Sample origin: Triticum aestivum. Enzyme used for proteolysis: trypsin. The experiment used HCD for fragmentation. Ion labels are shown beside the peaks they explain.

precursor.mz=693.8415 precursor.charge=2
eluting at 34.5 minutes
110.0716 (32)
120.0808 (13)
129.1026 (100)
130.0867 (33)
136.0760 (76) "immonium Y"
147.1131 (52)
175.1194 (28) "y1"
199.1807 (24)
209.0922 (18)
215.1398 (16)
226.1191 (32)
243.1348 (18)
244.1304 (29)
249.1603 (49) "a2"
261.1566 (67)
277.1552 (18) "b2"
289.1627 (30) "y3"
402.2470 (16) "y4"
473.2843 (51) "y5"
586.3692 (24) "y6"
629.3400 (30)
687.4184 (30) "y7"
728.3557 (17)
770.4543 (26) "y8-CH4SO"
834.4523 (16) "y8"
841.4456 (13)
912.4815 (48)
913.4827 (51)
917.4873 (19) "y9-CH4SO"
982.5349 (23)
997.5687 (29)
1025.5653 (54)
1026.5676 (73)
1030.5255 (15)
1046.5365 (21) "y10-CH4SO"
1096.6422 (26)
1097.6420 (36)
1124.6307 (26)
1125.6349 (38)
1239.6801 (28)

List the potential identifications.
1) IYEM[+15.9949]M[+15.9949]TIALGGR - 0.99

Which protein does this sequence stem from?
Histidine kinase/HSP90-like ATPase domain-containing protein (CFC21_078041, A0A9R1HX63), residues 728 to 739; number of other genes with the same peptide: 2.

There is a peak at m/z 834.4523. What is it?
The peak at m/z 834.4523 is y8: the last 8 residues (MTIALGGR), charge 1+.

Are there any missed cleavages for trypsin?
No, none.